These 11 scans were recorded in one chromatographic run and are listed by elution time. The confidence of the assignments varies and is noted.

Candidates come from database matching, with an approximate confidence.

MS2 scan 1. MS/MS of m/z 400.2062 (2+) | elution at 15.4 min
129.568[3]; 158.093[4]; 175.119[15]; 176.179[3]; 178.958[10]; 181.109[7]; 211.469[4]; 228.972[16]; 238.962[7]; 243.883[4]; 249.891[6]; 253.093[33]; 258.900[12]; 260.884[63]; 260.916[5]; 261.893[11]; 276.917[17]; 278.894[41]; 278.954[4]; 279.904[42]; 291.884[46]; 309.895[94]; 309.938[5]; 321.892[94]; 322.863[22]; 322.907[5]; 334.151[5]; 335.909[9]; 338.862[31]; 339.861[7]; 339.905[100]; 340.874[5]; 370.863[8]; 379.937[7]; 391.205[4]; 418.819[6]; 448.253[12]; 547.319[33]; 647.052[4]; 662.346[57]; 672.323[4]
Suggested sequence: HDVSSVR
Estimated probability: 0.80
Other candidates: something unlisted, 0.20
Annotation: 662.346 (y(6)+), 547.319 (y(5)+), 253.093 (b(2)+), 175.119 (y(1)+), 448.253 (y(4)+), 334.151 (b(3)-H2O+), 391.205 (precursor-H2O++), 158.093 (y(1)-NH3+)

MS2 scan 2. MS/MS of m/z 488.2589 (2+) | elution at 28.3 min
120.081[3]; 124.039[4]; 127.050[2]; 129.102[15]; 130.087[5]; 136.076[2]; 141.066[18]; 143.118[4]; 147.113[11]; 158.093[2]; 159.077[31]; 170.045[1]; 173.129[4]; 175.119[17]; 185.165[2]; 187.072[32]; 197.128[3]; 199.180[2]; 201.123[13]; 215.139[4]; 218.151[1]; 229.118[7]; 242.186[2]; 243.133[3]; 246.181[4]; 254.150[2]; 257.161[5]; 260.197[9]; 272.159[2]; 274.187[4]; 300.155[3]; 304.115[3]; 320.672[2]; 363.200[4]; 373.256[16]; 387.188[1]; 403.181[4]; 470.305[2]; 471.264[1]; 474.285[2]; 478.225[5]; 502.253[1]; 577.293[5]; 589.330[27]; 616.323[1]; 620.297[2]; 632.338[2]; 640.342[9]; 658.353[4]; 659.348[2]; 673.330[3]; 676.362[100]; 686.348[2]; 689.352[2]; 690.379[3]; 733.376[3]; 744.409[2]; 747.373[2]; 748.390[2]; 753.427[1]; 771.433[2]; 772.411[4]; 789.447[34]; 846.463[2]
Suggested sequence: GEISTDVVR
Estimated probability: 0.95
Other candidates: none
Mods: none; Calculated monoisotopic mass: 974.5033 Da; Precursor error: -0.0 ppm; Matched intensity: 66%; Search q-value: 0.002
Annotation: 676.362 (y(6)+), 789.447 (y(7)+), 187.072 (b(2)+), 159.077 (a(2)+), 589.330 (y(5)+), 175.119 (y(1)+), 373.256 (y(3)+), 201.123 (internal IS), 257.161 (y(2)-NH3+), 274.187 (y(2)+), 173.129 (internal IS-CO), 215.139 (internal EI-CO), 658.353 (y(6)-H2O+), 403.181 (internal STDV), 300.155 (b(3)+), 243.133 (internal EI), 304.115 (internal STD), 158.093 (y(1)-NH3+), 771.433 (y(7)-H2O+), 272.159 (a(3)+), 387.188 (b(4)+)

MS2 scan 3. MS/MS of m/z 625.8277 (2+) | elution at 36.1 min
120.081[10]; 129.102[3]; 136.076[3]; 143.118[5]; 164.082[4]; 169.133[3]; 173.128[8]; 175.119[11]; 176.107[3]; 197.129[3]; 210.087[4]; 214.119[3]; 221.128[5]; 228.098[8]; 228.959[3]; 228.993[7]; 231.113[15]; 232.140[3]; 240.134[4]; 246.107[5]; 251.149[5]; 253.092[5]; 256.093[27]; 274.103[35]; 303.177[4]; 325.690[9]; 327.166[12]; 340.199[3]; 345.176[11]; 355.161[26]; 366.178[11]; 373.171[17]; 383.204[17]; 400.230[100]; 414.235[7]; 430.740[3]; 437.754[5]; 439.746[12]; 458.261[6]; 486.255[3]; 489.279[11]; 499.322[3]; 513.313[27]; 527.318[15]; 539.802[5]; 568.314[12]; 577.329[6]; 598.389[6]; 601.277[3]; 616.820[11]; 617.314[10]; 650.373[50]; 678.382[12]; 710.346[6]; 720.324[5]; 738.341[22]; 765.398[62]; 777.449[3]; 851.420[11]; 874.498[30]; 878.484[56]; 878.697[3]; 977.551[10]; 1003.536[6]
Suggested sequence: no confident match

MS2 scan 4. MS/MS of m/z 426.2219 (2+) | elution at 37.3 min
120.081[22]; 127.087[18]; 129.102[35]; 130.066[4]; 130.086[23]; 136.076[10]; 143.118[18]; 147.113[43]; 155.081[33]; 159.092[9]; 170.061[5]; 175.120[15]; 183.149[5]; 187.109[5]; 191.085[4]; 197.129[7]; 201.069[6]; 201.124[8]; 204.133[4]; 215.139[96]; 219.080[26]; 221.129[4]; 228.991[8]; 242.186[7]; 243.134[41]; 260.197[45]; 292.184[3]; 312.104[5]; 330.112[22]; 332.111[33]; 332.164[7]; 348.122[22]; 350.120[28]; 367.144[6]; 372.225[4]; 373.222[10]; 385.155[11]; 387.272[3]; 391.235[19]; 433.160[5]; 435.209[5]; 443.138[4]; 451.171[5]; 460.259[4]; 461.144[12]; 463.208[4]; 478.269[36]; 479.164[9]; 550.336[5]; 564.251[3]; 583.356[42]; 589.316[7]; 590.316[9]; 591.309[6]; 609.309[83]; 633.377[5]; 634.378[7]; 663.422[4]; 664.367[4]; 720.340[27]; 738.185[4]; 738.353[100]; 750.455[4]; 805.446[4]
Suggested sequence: ISMEMLK
Estimated probability: 0.85
Other candidates: something unlisted, 0.15
Mods: none; Calculated monoisotopic mass: 850.4292 Da; Precursor error: +0.0 ppm; Matched intensity: 34%; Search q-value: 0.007
Annotation: 738.353 (y(6)+), 260.197 (y(2)+), 147.113 (y(1)+), 129.102 (y(1)-H2O+), 720.340 (y(6)-H2O+), 130.086 (y(1)-NH3+), 330.112 (internal SME-H2O), 348.122 (internal SME), 391.235 (y(3)+), 479.164 (internal SMEM), 201.124 (b(2)+), 332.164 (b(3)+), 242.186 (y(2)-H2O+)

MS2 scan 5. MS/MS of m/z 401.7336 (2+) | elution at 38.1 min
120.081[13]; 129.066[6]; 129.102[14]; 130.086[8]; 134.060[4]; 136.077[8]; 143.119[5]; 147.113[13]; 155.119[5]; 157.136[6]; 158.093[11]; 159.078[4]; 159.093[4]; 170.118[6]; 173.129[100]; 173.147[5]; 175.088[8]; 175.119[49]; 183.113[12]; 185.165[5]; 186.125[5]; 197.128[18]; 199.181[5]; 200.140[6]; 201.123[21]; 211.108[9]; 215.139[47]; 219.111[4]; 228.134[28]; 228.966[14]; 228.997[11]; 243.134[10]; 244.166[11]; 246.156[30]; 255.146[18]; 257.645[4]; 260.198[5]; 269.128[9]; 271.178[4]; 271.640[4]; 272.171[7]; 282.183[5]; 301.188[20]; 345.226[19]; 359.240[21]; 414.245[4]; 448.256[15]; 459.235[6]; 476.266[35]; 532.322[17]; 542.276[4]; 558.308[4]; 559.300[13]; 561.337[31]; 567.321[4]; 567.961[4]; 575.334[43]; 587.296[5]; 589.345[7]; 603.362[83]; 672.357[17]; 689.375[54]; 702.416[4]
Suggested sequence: INVMGLR
Estimated probability: 0.95
Other candidates: none
Mods: none; Calculated monoisotopic mass: 801.4531 Da; Precursor error: -0.6 ppm; Matched intensity: 29%; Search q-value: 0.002
Annotation: 689.375 (y(6)+), 175.119 (y(1)+), 575.334 (y(5)+), 476.266 (y(4)+), 228.134 (b(2)+), 345.226 (y(3)+), 672.357 (y(6)-NH3+), 158.093 (y(1)-NH3+), 211.108 (b(2)-NH3+), 459.235 (y(4)-NH3+), 200.140 (a(2)+), 271.178 (y(2)-NH3+), 558.308 (y(5)-NH3+)

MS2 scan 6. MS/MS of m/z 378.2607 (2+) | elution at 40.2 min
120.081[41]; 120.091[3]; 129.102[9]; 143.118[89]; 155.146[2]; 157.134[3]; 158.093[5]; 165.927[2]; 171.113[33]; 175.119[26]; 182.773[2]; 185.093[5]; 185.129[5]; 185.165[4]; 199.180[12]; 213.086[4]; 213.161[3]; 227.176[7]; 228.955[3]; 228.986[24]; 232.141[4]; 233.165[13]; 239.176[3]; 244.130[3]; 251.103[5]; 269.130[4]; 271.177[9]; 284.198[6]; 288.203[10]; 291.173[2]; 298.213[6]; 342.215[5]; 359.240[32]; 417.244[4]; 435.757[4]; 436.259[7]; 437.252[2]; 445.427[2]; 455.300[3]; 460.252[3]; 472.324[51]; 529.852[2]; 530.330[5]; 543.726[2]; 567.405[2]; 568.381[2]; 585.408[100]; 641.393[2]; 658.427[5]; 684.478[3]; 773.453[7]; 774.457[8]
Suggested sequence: AVLLAIR
Estimated probability: 0.98
Other candidates: none
Mods: none; Calculated monoisotopic mass: 754.5065 Da; Precursor error: +0.4 ppm; Matched intensity: 69%; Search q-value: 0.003
Annotation: 585.408 (y(5)+), 143.118 (a(2)+), 472.324 (y(4)+), 171.113 (b(2)+), 359.240 (y(3)+), 175.119 (y(1)+), 199.180 (internal LL-CO), 288.203 (y(2)+), 271.177 (y(2)-NH3+), 227.176 (internal LL), 298.213 (internal LLA), 284.198 (b(3)+), 158.093 (y(1)-NH3+), 185.129 (internal LA), 342.215 (y(3)-NH3+), 185.165 (internal VL-CO), 684.478 (y(6)+), 213.161 (internal VL), 157.134 (internal LA-CO), 455.300 (y(4)-NH3+), 568.381 (y(5)-NH3+)
Probably mixed in: FLPDKIEIR/3 at m/z 377.56, with 417.244 (y(3)+), 530.330 (y(4)+), 658.427 (y(5)+), 773.453 (y(6)+)

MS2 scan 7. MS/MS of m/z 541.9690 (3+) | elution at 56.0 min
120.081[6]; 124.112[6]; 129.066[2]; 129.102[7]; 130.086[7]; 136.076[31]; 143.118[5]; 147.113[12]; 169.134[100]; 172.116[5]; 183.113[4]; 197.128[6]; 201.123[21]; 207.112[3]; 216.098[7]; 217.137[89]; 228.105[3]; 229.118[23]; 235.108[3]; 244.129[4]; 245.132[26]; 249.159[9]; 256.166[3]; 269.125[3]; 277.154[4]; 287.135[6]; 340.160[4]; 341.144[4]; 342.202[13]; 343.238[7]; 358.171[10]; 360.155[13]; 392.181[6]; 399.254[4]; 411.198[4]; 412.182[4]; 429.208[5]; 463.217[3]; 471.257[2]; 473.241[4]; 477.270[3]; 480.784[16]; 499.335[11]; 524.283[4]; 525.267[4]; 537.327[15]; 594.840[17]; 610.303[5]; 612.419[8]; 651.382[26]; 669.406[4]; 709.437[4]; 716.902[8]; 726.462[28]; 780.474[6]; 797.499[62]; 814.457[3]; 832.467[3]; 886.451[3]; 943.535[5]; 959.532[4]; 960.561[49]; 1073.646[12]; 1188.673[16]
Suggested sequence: none found

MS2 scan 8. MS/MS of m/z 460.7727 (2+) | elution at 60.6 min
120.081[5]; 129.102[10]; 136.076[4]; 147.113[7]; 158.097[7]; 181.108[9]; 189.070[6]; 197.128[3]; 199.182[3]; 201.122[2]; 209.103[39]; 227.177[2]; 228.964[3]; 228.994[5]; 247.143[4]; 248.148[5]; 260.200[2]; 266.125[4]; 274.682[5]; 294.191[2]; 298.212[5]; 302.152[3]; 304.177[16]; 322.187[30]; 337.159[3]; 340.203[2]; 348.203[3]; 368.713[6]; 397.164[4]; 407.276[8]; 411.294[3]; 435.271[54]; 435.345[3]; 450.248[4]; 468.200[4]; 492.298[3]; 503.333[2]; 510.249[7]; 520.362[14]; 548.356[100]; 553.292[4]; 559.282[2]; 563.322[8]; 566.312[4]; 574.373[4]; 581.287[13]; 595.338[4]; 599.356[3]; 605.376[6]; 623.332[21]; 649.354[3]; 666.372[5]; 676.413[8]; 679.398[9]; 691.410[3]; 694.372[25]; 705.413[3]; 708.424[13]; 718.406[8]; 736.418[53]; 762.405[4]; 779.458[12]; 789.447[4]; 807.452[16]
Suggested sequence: unidentified

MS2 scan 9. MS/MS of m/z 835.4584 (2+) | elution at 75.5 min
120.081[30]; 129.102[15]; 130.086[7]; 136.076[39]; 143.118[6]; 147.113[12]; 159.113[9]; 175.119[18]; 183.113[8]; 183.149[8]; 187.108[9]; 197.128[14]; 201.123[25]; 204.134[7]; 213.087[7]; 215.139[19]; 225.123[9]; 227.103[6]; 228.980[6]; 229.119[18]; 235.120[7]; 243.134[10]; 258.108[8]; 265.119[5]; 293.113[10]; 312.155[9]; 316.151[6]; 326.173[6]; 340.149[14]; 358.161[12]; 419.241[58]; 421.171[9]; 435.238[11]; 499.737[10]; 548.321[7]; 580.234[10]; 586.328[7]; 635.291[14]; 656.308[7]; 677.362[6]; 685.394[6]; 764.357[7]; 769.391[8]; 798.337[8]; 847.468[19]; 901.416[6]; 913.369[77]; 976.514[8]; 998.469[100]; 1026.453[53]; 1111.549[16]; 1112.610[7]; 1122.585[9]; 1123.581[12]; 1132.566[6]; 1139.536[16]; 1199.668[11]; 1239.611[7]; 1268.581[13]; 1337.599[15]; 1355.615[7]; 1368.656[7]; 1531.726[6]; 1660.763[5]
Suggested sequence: ELDISTNLVVYYLK
Estimated probability: 0.90
Other candidates: none
Mods: none; Calculated monoisotopic mass: 1668.8974 Da; Precursor error: +2.9 ppm; Matched intensity: 17%; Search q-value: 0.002
Annotation: 136.076 (imm. Y), 215.139 (a(2)+), 129.102 (y(1)-H2O+), 340.149 (b(3)-H2O+), 358.161 (b(3)+), 147.113 (y(1)+), 1199.668 (y(10)+), 243.134 (b(2)+), 225.123 (b(2)-H2O+), 586.328 (y(4)+), 130.086 (y(1)-NH3+), 685.394 (y(5)+)

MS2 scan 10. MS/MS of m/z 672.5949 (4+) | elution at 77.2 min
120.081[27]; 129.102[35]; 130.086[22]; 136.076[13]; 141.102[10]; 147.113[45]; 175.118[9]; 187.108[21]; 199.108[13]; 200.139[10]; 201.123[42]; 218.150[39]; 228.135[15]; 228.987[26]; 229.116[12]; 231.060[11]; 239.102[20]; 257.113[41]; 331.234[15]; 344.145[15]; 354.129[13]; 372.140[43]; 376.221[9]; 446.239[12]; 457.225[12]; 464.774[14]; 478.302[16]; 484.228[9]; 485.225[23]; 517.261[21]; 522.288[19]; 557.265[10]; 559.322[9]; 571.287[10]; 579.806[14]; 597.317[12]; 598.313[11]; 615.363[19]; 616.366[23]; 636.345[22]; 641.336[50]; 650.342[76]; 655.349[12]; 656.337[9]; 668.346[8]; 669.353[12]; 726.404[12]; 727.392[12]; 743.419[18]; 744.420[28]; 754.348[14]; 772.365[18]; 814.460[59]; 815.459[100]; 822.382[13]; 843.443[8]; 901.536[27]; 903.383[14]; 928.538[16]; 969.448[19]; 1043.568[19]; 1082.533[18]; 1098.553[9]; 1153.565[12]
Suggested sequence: no peptide assigned

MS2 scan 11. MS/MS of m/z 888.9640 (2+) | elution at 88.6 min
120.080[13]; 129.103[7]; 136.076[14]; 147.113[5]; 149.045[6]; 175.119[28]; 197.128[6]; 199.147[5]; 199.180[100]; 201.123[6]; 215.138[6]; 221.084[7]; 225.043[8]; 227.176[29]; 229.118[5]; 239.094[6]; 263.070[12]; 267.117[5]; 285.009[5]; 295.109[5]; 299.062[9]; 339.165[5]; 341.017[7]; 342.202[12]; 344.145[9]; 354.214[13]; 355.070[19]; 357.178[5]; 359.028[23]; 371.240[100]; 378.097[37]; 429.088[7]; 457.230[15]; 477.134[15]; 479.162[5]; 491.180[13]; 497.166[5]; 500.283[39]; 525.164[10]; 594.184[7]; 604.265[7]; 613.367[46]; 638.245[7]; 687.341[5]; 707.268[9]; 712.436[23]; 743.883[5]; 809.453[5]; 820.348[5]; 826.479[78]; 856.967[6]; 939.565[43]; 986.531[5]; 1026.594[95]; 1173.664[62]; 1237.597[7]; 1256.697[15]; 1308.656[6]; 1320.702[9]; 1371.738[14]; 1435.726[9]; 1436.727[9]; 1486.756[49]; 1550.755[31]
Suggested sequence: no reliable match

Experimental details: Experimental condition: organism: Metallosphaera javensis; material: whole cells; treatment: none (host monoculture). Proteins were cut into peptides with trypsin. Setup: Orbitrap Exploris 480, HCD.